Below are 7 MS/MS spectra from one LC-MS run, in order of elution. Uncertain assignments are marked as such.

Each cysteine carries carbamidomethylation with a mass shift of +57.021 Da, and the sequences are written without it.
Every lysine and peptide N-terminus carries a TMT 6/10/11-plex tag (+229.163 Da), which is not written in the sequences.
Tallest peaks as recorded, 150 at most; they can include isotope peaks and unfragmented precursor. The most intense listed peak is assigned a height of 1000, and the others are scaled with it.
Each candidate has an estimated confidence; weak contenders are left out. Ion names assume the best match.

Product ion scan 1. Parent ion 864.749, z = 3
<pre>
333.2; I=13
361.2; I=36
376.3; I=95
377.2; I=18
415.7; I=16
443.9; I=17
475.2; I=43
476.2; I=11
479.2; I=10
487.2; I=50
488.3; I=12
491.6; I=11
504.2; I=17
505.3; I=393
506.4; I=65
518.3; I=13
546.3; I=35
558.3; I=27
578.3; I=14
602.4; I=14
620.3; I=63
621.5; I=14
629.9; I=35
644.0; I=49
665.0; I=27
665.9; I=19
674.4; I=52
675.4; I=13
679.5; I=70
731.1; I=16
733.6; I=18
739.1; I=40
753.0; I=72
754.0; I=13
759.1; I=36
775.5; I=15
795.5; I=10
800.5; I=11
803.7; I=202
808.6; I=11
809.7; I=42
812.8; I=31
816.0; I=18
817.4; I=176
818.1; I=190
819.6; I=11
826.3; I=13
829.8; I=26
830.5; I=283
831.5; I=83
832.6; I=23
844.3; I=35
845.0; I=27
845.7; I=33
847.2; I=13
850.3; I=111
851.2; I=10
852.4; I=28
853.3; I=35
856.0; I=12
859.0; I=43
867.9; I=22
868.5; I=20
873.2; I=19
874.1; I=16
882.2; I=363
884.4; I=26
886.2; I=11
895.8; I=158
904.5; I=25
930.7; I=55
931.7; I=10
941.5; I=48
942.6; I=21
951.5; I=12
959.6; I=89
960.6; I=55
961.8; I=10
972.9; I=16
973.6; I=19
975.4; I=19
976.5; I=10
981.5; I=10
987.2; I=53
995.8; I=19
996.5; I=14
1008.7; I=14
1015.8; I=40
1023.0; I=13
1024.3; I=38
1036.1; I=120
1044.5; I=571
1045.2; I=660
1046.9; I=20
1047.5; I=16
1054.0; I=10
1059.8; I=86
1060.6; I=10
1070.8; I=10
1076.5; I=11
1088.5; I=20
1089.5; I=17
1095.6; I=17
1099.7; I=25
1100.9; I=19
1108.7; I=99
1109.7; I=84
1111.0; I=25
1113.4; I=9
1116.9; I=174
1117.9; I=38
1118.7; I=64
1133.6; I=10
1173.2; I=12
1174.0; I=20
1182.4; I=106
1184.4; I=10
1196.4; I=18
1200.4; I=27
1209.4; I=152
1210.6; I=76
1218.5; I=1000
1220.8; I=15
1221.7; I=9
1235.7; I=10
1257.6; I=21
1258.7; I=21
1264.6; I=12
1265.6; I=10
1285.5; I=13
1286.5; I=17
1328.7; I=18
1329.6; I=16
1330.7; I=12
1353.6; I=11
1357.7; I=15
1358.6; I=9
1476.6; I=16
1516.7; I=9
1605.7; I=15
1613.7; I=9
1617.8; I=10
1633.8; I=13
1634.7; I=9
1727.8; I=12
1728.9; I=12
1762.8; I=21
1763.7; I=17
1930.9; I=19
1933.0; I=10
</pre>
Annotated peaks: [(361.2, "b1"), (376.3, "y1"), (377.2, "y1 M+1"), (475.2, "b2"), (476.2, "b2 M+1"), (487.2, "y2-18"), (488.3, "y2-18 M+1"), (505.3, "y2"), (506.4, "y2 M+1"), (546.3, "b3"), (558.3, "b9-18^2"), (620.3, "y3"), (665.0, "y9^2"), (674.4, "b4"), (675.4, "b4 M+1"), (759.1, "y11^2"), (809.7, "y12^2"), (817.4, "b13^2"), (830.5, "y5"), (831.5, "y5 M+1"), (845.0, "y13^2"), (882.2, "b14^2"), (895.8, "y14^2"), (904.5, "b6"), (941.5, "y6-18"), (959.6, "y6"), (960.6, "y6 M+1"), (987.2, "b16^2"), (1024.3, "y16^2"), (1044.5, "b17^2"), (1059.8, "y17^2"), (1116.9, "y18^2"), (1257.6, "y8"), (1258.7, "y8 M+1"), (1762.8, "b14"), (1763.7, "b14 M+1")]
Call: MNAQETATGMAFEEPIDEK and a sodium ion in place of a proton (+21.982 Da), position not fixed by the fragments
Est. probability: 0.90
Measured neutral mass: 2591.225 Da

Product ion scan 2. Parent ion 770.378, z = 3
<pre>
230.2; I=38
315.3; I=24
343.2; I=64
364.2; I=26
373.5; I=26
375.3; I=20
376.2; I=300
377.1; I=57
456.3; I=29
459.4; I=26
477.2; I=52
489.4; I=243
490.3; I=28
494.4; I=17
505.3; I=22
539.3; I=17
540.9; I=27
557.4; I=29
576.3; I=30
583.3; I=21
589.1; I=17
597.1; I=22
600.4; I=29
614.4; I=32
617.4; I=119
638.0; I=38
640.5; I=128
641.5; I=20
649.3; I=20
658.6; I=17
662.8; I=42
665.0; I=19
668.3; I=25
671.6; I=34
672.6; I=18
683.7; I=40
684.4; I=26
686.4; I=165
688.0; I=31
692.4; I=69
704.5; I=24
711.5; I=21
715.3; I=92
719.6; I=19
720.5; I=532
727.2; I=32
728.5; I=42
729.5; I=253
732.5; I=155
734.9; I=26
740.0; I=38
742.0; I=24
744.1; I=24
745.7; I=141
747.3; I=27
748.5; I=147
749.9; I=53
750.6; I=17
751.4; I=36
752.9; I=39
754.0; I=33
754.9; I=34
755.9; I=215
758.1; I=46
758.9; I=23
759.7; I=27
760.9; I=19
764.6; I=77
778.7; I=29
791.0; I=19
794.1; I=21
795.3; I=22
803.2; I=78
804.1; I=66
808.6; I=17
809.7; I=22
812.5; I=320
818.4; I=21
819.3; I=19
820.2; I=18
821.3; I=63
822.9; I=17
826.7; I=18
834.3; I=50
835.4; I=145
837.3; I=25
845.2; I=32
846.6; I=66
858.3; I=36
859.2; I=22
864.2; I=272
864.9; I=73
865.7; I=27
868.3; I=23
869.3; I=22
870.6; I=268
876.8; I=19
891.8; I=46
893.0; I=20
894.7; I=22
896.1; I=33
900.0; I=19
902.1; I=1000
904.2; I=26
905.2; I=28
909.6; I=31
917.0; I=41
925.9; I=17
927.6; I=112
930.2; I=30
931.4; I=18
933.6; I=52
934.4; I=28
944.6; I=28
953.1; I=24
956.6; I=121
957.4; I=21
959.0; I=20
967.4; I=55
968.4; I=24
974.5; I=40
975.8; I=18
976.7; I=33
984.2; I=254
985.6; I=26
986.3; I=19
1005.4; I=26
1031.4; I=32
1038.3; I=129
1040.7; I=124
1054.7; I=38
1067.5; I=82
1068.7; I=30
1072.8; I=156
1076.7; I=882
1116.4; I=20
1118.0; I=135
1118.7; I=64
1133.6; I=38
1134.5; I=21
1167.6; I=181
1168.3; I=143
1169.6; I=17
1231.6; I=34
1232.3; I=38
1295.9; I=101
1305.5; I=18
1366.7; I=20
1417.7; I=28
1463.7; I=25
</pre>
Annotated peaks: [(343.2, "b1"), (376.2, "y1"), (377.1, "y1 M+1"), (456.3, "b2"), (557.4, "b3"), (640.5, "y3"), (641.5, "y3 M+1"), (686.4, "b4"), (720.5, "b10^2"), (732.5, "y10^2"), (812.5, "y11^2"), (835.4, "b12^2"), (846.6, "b5"), (870.6, "y5"), (927.6, "y13^2"), (984.2, "y14^2"), (1040.7, "b7"), (1463.7, "y10")]
Call: LLTECPPMMDTEYTK + a sodium ion in place of a proton (+21.982 Da) (site open)
Est. probability: 0.90
Measured neutral mass: 2308.112 Da

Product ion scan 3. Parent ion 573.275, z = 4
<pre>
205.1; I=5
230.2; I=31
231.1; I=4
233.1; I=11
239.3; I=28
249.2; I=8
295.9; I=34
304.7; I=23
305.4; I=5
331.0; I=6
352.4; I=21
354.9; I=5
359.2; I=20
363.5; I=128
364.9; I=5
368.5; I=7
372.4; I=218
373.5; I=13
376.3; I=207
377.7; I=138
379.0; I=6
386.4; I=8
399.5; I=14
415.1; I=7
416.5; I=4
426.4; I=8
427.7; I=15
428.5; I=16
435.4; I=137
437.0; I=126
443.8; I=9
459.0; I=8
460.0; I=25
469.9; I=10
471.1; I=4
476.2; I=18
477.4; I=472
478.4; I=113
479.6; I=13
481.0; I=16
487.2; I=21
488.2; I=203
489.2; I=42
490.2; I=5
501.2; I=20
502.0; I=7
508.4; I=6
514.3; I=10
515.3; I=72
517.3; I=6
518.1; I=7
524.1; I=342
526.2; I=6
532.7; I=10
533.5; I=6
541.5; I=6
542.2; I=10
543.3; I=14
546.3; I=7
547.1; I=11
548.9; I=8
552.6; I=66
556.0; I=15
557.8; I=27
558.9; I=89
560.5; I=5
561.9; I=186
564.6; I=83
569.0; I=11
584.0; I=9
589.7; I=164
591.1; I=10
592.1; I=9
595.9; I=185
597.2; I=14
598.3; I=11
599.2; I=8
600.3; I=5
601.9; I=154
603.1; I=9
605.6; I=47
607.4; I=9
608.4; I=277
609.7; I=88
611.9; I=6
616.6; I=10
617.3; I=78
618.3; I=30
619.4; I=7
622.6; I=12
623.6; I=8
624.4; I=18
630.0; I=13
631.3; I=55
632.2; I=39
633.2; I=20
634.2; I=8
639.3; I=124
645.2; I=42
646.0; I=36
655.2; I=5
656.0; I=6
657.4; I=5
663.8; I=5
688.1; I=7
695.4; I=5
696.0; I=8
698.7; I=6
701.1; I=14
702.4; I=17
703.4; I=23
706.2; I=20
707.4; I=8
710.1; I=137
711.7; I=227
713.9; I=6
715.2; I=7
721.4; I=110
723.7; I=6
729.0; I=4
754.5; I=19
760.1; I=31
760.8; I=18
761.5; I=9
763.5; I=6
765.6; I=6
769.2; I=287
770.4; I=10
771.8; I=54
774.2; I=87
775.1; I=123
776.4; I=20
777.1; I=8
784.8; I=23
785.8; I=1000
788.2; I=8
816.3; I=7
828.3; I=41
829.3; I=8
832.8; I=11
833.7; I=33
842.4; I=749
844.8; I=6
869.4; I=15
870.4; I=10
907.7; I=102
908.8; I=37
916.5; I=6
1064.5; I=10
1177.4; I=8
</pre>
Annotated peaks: [(239.3, "y2^2"), (304.7, "y3^2"), (359.2, "b1"), (376.3, "y1"), (377.7, "b4^2"), (435.4, "b5^2"), (437.0, "y5^2"), (477.4, "y2"), (478.4, "y2 M+1"), (488.2, "b2"), (489.2, "b2 M+1"), (515.3, "b6^2"), (557.8, "y7^2"), (558.9, "y11^3"), (601.9, "y12^3"), (608.4, "y3"), (617.3, "b3"), (618.3, "b3 M+1"), (631.3, "y8^2"), (645.2, "b8^2"), (710.1, "b9^2"), (711.7, "y9^2"), (721.4, "y4"), (769.2, "y10^2"), (785.8, "b10^2"), (828.3, "y11-18^2"), (907.7, "b12^2")]
Call: EEEHDCFLEEIMTK and a sodium ion in place of a proton (+21.982 Da), position not fixed by the fragments
Est. probability: 0.90
Measured neutral mass: 2289.071 Da

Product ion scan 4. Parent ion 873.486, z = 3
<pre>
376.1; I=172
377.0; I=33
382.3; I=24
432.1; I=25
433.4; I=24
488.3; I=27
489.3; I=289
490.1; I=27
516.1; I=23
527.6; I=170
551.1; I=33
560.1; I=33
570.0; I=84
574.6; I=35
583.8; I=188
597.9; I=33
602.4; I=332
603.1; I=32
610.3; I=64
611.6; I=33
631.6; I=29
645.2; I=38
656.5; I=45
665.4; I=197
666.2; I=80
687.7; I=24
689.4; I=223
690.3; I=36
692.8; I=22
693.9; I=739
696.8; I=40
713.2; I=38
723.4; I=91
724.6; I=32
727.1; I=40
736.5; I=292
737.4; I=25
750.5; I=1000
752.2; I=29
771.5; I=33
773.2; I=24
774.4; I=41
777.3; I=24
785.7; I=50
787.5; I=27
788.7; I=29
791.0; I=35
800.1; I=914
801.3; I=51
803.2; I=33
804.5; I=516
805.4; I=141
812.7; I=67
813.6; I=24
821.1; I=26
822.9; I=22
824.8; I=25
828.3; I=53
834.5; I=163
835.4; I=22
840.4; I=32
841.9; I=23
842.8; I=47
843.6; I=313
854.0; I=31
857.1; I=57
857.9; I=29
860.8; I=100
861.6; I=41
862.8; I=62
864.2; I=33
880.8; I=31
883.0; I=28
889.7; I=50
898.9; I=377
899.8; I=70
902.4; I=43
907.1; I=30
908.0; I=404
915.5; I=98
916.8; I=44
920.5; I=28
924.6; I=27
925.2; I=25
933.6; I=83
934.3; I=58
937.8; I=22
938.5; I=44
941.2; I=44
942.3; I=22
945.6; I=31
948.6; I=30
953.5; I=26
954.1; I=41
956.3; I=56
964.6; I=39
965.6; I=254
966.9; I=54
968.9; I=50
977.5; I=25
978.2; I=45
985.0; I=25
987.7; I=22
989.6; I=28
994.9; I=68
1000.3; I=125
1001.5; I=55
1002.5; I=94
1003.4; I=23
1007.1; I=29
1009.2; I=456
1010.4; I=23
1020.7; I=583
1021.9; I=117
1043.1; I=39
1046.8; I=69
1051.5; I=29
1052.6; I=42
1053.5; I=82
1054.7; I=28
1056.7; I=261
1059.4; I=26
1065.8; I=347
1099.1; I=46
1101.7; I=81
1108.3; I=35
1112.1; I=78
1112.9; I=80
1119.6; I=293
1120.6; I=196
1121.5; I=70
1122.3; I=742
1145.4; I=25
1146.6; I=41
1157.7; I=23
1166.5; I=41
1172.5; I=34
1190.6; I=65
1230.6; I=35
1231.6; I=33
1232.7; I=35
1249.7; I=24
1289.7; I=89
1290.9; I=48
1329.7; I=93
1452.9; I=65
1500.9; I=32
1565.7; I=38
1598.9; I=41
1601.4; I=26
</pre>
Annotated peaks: [(376.1, "y1"), (377.0, "y1 M+1"), (489.3, "y2"), (527.6, "b9^2"), (583.8, "b10^2"), (602.4, "y3"), (610.3, "b4"), (665.4, "b11^2"), (689.4, "y4"), (690.3, "y4 M+1"), (693.9, "b12^2"), (723.4, "b5"), (750.5, "b13^2"), (800.1, "b14^2"), (804.5, "y5"), (805.4, "y5 M+1"), (834.5, "b15-18^2"), (843.6, "b15^2"), (898.9, "b16-18^2"), (908.0, "b16^2"), (915.5, "y6-18"), (933.6, "y6"), (938.5, "b8"), (965.6, "b17^2"), (1000.3, "b18-18^2 or b18-17^2"), (1002.5, "y7-18"), (1003.4, "y7-18 M+1"), (1009.2, "b18^2"), (1020.7, "y7"), (1053.5, "b9"), (1054.7, "b9 M+1"), (1056.7, "b19-18^2"), (1065.8, "b19^2"), (1101.7, "y8-18"), (1119.6, "y8"), (1120.6, "y8 M+1"), (1122.3, "b20^2"), (1166.5, "b10"), (1232.7, "y9"), (1289.7, "y10"), (1329.7, "b11"), (1452.9, "y11"), (1598.9, "b14")]
Call: VGSHITGGDIYGIVSEN(deam)SLIK
Est. probability: 0.99
Backbone bonds with an ion: 15 of 20
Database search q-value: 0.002
Measured neutral mass: 2617.436 Da

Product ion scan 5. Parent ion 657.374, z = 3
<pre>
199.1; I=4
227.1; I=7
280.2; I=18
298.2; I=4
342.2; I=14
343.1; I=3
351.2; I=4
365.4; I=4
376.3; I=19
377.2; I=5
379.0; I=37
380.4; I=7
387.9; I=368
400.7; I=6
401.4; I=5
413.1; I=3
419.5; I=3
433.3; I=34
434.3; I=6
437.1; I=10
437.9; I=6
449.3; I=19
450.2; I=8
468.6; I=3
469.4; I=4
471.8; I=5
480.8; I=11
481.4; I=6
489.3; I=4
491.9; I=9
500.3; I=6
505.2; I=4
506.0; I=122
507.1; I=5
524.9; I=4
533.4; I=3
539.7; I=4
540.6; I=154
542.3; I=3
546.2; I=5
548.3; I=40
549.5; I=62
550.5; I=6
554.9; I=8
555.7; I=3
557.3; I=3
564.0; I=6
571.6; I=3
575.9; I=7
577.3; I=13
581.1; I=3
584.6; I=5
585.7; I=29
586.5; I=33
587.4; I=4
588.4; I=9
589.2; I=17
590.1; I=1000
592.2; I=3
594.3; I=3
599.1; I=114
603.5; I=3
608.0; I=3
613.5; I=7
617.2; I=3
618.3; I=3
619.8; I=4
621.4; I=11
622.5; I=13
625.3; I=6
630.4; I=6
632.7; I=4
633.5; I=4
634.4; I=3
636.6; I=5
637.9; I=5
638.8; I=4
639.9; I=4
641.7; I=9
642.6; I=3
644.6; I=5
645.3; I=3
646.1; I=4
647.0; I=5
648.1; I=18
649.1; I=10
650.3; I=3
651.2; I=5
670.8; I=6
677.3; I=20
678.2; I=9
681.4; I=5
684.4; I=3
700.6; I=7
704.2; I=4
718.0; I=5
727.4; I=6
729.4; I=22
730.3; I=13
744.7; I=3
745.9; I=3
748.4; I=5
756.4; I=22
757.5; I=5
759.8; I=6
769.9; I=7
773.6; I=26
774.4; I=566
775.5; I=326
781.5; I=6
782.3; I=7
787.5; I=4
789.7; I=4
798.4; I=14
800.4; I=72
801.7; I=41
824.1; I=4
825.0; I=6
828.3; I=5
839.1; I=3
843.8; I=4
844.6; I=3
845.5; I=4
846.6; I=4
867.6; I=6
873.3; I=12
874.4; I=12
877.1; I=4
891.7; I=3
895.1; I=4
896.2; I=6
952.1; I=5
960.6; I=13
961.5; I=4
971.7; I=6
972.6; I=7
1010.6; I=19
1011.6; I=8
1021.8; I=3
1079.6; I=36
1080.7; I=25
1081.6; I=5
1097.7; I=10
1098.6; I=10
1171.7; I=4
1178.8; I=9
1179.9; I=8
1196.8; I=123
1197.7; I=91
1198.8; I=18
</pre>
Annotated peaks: [(387.9, "y5^2"), (433.3, "y2"), (434.3, "y2 M+1"), (506.0, "b7^2"), (540.6, "b8-18^2"), (548.3, "y3"), (549.5, "b8^2"), (585.7, "y9^2"), (590.1, "b9-18^2"), (599.1, "b9^2"), (729.4, "b4"), (730.3, "b4 M+1"), (756.4, "y5-18"), (757.5, "y5-18 M+1"), (774.4, "y5"), (775.5, "y5 M+1"), (800.4, "b5"), (1079.6, "b8-18"), (1080.7, "b8-18 M+1"), (1196.8, "b9"), (1197.7, "b9 M+1")]
Call: DWVVAPISVPEN(deam)GK
Est. probability: 0.98
Backbone bonds with an ion: 7 of 13
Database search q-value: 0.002
Measured neutral mass: 1969.100 Da

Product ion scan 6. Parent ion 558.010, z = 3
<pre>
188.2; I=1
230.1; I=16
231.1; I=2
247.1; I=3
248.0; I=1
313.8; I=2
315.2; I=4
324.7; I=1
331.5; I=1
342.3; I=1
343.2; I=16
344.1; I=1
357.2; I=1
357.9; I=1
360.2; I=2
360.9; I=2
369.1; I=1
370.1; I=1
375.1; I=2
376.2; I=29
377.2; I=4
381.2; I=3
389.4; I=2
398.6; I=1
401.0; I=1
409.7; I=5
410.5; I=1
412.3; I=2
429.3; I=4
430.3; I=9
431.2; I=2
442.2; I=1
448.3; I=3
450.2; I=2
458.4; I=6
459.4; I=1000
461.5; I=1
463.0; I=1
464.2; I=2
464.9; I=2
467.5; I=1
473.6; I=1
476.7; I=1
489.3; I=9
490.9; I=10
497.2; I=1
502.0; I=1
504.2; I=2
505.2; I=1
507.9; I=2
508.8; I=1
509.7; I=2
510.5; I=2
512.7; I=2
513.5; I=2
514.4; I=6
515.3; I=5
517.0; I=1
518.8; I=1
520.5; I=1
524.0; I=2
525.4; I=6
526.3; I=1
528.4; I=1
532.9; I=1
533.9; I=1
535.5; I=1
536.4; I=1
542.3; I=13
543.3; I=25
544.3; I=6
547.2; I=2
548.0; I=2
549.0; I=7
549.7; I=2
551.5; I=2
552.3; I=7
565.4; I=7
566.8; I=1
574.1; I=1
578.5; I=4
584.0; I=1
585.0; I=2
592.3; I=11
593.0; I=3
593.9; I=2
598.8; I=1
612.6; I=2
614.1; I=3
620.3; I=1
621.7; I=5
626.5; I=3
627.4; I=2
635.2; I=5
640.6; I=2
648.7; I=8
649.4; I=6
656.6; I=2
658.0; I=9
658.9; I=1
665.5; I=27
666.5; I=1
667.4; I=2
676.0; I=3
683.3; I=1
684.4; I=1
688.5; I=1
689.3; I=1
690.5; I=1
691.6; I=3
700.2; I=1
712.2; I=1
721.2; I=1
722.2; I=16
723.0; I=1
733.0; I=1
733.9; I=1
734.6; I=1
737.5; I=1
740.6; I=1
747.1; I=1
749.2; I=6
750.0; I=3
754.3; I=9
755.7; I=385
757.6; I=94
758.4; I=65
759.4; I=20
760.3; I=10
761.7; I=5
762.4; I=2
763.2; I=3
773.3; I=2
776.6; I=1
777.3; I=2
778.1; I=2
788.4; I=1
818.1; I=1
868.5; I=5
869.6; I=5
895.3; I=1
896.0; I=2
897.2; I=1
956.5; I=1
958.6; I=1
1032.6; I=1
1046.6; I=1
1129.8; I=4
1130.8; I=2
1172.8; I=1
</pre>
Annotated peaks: no assignments
Call: unidentified
Measured neutral mass: 1671.008 Da

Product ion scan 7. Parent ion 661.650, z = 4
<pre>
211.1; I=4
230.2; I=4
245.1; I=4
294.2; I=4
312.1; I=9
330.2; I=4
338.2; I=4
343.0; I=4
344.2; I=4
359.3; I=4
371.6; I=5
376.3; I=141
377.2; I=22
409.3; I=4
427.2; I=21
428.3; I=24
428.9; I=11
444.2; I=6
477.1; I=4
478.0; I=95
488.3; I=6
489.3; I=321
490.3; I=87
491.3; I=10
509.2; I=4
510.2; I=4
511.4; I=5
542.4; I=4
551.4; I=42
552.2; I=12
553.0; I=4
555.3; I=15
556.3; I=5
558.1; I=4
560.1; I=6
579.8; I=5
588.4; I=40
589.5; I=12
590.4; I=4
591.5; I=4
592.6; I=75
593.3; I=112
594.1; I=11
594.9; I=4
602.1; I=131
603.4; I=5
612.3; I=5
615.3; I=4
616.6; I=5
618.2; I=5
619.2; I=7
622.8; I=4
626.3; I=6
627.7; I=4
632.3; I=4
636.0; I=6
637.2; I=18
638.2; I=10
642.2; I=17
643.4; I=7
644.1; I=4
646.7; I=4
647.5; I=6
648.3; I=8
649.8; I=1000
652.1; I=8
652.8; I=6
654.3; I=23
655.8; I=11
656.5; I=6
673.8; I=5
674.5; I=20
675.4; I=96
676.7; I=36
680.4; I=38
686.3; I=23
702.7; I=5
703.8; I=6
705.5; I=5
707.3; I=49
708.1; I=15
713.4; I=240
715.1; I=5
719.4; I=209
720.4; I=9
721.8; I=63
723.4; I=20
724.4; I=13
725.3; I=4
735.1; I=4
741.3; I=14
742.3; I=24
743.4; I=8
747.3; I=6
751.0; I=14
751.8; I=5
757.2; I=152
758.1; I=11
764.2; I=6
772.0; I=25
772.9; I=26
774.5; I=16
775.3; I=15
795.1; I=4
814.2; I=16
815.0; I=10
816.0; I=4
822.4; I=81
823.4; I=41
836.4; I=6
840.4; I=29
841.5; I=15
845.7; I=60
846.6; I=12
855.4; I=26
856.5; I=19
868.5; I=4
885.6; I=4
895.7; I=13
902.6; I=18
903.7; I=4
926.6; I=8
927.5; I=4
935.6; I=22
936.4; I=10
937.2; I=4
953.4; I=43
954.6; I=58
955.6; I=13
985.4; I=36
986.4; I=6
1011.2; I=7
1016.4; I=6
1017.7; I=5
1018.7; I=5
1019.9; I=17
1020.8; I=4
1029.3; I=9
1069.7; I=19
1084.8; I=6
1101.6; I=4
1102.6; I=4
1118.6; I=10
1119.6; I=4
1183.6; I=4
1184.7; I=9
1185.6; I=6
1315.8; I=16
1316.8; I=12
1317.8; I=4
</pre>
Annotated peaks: [(376.3, "y1"), (377.2, "y1 M+1"), (428.3, "b6^2"), (478.0, "b7^2"), (489.3, "y2"), (490.3, "y2 M+1"), (588.4, "y3"), (589.5, "y3 M+1"), (602.1, "b9^2"), (649.8, "b10-18^2"), (675.4, "y4"), (742.3, "b5"), (743.4, "b5 M+1"), (772.0, "y12^2"), (845.7, "y13^2"), (855.4, "b6"), (935.6, "b15^2"), (954.6, "b7"), (955.6, "b7 M+1")]
Call: LN(deam)GQVLVFTLPLTDQVSVIK
Est. probability: 0.75
Measured neutral mass: 2642.571 Da

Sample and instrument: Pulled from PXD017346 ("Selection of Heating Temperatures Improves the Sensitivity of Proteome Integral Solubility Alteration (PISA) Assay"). Biological source: Homo sapiens. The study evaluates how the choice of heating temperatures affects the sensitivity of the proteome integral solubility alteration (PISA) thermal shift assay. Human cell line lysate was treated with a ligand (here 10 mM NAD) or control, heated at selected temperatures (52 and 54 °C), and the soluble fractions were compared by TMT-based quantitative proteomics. Lysates reduced (TCEP), alkylated (iodoacetamide), SP3 on-bead Lys-C/trypsin digestion, TMT labelling, pooling, high-pH reversed-phase fractionation into 24 fractions; LC-MS/MS with FAIMS on Orbitrap Fusion. The sample: material: cell line lysate. Protease for the digest: trypsin. These are CID spectra acquired on Orbitrap Fusion. Fragment m/z values are accurate only to about 0.5.